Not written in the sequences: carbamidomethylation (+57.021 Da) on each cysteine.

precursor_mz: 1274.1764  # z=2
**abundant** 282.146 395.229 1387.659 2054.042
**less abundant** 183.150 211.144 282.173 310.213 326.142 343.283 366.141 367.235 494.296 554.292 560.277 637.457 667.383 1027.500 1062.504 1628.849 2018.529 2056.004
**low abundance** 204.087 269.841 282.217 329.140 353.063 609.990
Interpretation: [Acetyl]-AAPLVPLSQQIPGGNPLYESYYK (90%)
Modifications: acetylation on the N-terminus
Formula: C119H179N27O35
Theoretical neutral mass: 2546.3057 Da
Mass error: +12.8 ppm
Matched intensity: 77%
Bonds covered: 6 of 22
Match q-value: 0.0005
Source protein: Epidermal growth factor receptor substrate 15-like 1 (Eps15l1, Q60902)
Residues whose order the peaks leave open: A1-P3, P6-I11, P12-N15, P16-E19, S20-K23
Peaks accounted for:
m/z 183.150: int(PL-CO)
m/z 211.144: int(PL)
m/z 282.146: b3
m/z 310.213: int(PLV)
m/z 367.235: a4
m/z 395.229: b4
m/z 494.296: b5
m/z 554.292: int(PLSQQ)
m/z 560.277: y4
m/z 667.383: int(PLSQQI)
m/z 1027.500: y18++
m/z 1062.504: y8
m/z 1387.659: y12
m/z 2054.042: y18

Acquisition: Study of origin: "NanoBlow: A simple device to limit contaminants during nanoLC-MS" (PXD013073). Sample from Mus musculus. Sample conditions: material: brain tryptic digest; dose: 100 ng peptide injected. Proteins were subjected to digestion with trypsin. Note that the data were acquired on Q Exactive with HCD fragmentation.